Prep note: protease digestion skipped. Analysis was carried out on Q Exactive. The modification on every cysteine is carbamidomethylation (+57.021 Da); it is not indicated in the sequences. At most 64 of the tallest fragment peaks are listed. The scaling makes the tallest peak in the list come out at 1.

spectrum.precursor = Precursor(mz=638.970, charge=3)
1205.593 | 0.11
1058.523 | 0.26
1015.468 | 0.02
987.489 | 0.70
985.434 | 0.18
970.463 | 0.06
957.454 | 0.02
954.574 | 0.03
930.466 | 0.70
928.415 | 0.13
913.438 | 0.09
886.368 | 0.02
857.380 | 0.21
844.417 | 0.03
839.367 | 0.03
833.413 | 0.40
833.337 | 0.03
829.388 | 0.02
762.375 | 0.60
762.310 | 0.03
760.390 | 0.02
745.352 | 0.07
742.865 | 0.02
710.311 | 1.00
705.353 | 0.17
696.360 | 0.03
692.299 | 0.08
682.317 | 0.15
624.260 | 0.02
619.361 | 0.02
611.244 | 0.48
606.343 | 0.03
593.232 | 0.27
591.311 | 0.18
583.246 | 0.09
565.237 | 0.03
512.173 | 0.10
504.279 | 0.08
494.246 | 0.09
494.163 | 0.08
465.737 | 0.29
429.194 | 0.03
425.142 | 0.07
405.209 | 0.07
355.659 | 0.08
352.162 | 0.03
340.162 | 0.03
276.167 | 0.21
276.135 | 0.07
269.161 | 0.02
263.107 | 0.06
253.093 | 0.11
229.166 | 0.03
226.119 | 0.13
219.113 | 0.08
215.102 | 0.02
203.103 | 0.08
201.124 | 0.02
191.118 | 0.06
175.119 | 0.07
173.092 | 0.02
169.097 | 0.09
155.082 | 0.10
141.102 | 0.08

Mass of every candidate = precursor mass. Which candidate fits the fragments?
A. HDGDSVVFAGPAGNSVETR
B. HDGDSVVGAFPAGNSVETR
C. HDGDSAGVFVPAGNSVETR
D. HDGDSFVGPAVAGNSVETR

A.

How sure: very strong, 99%
Peak assignments: 710.31 = b7, 930.47 = y9, 987.49 = y10, 762.38 = y7, 611.24 = b6, 833.41 = y8, 465.74 = y9(2+), 593.23 = b6-H2O, 1058.52 = y11, 276.17 = y2, 857.38 = b8, 985.43 = b10, 591.31 = y5, 705.35 = y6, 682.32 = a7, 226.12 = internal AGP, 928.42 = b9, 253.09 = b2, 1205.59 = y12, 512.17 = b5, 155.08 = internal GP, 583.25 = a6, 494.25 = y10(2+), 169.10 = internal PA, 913.44 = y9-NH3, 692.30 = b7-H2O, 504.28 = y4, 219.11 = internal FA, 355.66 = b7(2+), 141.10 = internal PA-CO, 494.16 = b5-H2O, 405.21 = y3, 425.14 = b4, 175.12 = y1, 276.14 = internal FAG, 745.35 = y7-NH3, 191.12 = internal FA-CO, 970.46 = y10-NH3, 429.19 = b8(2+), 340.16 = internal PAGN, 839.37 = b8-H2O, 829.39 = a8